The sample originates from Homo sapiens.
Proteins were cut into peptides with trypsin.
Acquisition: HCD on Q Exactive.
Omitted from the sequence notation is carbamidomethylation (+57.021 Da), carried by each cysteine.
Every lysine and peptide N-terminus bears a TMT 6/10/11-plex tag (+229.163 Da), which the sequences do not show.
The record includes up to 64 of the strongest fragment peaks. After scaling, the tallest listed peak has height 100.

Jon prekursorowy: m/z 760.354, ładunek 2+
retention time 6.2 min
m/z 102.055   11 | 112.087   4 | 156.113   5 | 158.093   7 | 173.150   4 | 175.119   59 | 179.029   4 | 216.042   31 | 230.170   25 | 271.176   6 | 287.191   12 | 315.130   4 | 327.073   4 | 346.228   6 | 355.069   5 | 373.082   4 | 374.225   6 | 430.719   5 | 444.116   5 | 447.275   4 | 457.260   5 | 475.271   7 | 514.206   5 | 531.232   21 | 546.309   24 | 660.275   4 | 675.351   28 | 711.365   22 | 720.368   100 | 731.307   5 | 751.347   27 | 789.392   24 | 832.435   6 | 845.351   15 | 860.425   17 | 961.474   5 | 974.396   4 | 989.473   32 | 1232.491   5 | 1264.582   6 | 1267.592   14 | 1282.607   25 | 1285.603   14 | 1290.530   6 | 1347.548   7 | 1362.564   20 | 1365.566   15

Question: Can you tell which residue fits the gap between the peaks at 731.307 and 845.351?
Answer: With a residue mass of 114.043, asparagine (N) matches the gap of 114.044.

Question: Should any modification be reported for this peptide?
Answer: Yes: phosphorylation on Y9.

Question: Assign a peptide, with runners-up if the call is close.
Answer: {"GSTAENAEY(+79.97)LR": "99%"}

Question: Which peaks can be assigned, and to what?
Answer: 175.119 = y1, 531.232 = y3, 660.275 = y4, 731.307 = y5, 845.351 = y6, 974.396 = y7, 287.191 = b1, 374.225 = b2, 475.271 = b3, 546.309 = b4, 675.351 = b5, 789.392 = b6, 860.425 = b7, 989.473 = b8, 1232.491 = b9, 158.093 = y1-NH3, 271.176 = y2-NH3, 514.206 = y3-NH3, 457.260 = b3-H2O, 346.228 = a2, 447.275 = a3, 832.435 = a7, 961.474 = a8, 711.365 = prec-H3PO4++, 751.347 = prec-H2O++, 315.130 = int(AEN), 355.069 = int(EY(+79.97)-H2O), 373.082 = int(EY(+79.97)), 444.116 = int(AEY(+79.97)), 102.055 = imm. E, 112.087 = imm. R-NH3, 216.042 = imm. Y(ph), 230.170 = tag ion

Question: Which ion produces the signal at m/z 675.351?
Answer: The peak at m/z 675.351 is assigned to b5, which represents the first 5 residues (GSTAE), charge 1+.

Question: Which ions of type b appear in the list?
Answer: b1, b2, b3, b4, b5, b6, b7, b8 and b9.

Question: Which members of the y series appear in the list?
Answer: y1, y3, y4, y5, y6 and y7.

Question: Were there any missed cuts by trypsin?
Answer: There are none.